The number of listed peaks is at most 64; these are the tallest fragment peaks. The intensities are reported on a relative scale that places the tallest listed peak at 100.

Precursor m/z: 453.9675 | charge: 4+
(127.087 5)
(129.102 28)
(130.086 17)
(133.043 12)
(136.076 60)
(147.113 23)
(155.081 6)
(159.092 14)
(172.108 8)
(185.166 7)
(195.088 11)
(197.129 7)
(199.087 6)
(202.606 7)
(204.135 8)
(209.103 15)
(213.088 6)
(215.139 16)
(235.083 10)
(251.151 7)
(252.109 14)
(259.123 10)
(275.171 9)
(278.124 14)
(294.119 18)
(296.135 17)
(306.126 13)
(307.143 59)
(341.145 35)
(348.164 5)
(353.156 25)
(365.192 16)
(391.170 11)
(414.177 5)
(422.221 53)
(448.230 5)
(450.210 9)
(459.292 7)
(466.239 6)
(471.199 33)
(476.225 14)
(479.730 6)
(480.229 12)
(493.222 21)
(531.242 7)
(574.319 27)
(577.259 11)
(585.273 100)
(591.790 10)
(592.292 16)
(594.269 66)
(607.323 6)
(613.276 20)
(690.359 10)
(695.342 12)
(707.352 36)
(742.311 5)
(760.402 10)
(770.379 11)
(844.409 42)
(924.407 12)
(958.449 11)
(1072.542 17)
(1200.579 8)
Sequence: SAHGPYEINHITWC(cam)K - 99%
Chemical formula: C81H117N23O23S | Calculated monoisotopic mass: 1811.8413 Da | Mass error: -0.2 ppm | Bonds covered: 12 of 14 | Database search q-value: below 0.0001 | From protein: Probable cytosolic iron-sulfur protein assembly protein 1 (CIA1, A0A8S8ZK67) | Protein positions: 432-446 | Measured neutral mass: 1811.841 Da
Identified fragments: int. GP-CO (127.087), y1-H2O (129.102), y1-NH3 (130.086), imm(C(cam)) (133.043), imm(Y) (136.076), y1 (147.113), int. GP (155.081), imm(W) (159.092), int. HG (195.088), int. IT-H2O (197.129), int. AH (209.103), int. IT (215.139), int. HI (251.151), int. NH (252.109), b3-H2O (278.124), b3 (296.135), y2 (307.143), b4 (353.156), int. INH (365.192), b5 (450.210), int. NHIT (466.239), y7++ (479.730), y3 (493.222), a6 (585.273), y9-H2O++ (591.790), y4 (594.269), b6 (613.276), y5 (707.352), b7 (742.311), y6 (844.409), y7 (958.449), y9 (1200.579)
Probable second peptide in the scan: M(ox)WDLAAGK (2+), giving y2 (204.135), y3 (275.171), y5 (459.292), y6 (574.319), y7 (760.402)

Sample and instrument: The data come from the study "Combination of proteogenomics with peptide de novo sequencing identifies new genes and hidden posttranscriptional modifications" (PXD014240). Sample species: Sordaria macrospora. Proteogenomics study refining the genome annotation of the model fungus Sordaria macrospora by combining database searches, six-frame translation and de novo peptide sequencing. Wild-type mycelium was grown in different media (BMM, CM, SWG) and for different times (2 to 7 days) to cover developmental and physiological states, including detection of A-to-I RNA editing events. Sample details: strain: R19027 (wild type); genotype: wild type; genome: PRJNA391581; material: mycelium; time: 7 days; medium: BMM liquid medium; method: trypsin digestion, pH 8. Peptides were generated by digestion with trypsin.